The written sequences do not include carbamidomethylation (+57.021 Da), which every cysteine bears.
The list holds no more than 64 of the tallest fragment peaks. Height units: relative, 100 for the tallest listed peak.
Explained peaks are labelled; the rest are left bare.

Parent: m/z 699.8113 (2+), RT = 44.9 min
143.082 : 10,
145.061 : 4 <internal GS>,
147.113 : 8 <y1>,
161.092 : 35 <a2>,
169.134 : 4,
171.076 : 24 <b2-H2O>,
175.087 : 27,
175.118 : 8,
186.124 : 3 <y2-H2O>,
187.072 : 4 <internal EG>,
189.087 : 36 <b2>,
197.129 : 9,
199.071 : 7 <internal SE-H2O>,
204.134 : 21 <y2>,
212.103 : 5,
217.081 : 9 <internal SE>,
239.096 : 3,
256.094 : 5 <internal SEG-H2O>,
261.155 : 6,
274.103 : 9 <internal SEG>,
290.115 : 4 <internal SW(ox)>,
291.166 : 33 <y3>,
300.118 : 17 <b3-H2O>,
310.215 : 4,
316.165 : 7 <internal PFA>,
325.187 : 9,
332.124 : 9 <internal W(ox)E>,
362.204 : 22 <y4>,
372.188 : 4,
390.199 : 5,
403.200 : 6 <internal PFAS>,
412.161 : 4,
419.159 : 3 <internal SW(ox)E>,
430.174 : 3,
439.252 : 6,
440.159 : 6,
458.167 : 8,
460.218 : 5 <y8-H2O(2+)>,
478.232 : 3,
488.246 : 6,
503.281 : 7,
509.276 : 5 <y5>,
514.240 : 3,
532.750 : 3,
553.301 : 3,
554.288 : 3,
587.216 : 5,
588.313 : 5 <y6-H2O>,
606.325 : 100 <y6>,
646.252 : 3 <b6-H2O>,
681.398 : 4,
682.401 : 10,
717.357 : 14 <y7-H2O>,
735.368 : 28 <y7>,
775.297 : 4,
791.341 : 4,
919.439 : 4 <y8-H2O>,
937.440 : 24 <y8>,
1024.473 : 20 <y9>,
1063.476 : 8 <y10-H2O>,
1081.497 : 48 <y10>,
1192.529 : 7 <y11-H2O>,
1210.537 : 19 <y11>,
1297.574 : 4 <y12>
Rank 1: TSEGSW(ox)EPFASGK
Confidence: 0.90
Mods: oxidation on W6 | Calculated monoisotopic mass: 1397.6099 Da | Precursor mass error: -1.3 ppm | Organism: Mus musculus | Precursor neutral mass: 1397.608 Da | Residues whose order the peaks leave open: none

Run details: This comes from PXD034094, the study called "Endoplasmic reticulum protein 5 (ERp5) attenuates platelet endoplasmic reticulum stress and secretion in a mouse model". The sample was prepared from Mus musculus. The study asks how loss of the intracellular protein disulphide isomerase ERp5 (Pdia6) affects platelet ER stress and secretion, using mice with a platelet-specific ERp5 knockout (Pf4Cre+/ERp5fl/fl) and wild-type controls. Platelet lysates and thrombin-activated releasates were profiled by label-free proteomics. Washed mouse platelets stimulated with thrombin (0.5 U/ml, 5 min); releasate and pellet lysed in SDC, reduced, alkylated, trypsin-digested, StageTip cleanup; nanoLC C18 50 cm, 70 min gradient, Orbitrap DDA top-20 HCD. The sample: genotype: wild type; material: platelet releasate; treatment: thrombin 0.5 U/ml; time: 5 min; sex: male. The enzyme used for digestion was trypsin. Instrument: Q Exactive HF; fragmentation: HCD.